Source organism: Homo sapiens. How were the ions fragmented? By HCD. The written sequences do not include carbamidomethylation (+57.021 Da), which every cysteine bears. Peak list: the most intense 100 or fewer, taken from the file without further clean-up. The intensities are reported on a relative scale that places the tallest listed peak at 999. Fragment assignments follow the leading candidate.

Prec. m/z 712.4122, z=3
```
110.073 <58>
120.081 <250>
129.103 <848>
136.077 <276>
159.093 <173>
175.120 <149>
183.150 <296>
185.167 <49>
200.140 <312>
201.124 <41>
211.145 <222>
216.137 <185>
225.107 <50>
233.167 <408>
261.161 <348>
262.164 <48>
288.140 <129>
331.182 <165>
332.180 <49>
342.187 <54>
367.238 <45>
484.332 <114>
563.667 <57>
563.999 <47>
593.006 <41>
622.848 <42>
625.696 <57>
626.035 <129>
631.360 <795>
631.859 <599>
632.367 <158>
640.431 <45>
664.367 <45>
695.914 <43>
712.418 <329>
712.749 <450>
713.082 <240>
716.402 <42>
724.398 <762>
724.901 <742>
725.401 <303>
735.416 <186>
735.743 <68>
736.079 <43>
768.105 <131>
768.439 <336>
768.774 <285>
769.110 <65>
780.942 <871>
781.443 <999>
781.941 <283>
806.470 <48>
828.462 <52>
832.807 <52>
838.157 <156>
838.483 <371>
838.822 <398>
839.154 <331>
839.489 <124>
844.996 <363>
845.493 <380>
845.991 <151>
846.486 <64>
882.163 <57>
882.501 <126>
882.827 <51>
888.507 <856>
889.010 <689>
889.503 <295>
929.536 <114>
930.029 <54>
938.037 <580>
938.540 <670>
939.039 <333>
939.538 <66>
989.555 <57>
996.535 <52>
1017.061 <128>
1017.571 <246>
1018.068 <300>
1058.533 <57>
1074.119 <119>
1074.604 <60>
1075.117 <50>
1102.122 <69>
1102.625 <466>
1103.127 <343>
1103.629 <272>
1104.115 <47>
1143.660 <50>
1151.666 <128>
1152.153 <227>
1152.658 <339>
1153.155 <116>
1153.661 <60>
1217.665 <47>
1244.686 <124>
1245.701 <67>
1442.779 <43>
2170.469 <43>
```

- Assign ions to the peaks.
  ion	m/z
imm. F	120.081
imm. W	159.093
y1	175.120
internal-PL-CO	183.150
internal-PL	211.145
internal-SK	216.137
a2	233.167
b2	261.161
b2 isotope	262.164
y4	484.332
y10-NH3 2+	622.848
y15 3+	625.696
y10 2+	631.360
y10 2+ isotope	631.859
y10 2+ 2nd isotope	632.367
y5	640.431
prec 3+	712.418
prec 3+ isotope	712.749
prec 3+ 2nd isotope	713.082
y11 2+	724.398
y11 2+ isotope	724.901
y11 2+ 2nd isotope	725.401
y12 2+	780.942
y12 2+ isotope	781.443
y12 2+ 2nd isotope	781.941
y13 2+	844.996
y13 2+ isotope	845.493
y13 2+ 2nd isotope	845.991
y13 2+ 3rd isotope	846.486
y14 2+	888.507
y14 2+ isotope	889.010
y15-NH3 2+	929.536
y15 2+	938.037
y15 2+ isotope	938.540
y15 2+ 2nd isotope	939.039
y15 2+ 3rd isotope	939.538
y10-NH3	1244.686

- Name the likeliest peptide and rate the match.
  {"FIVSKLWPTFFERPLVR": "99%"}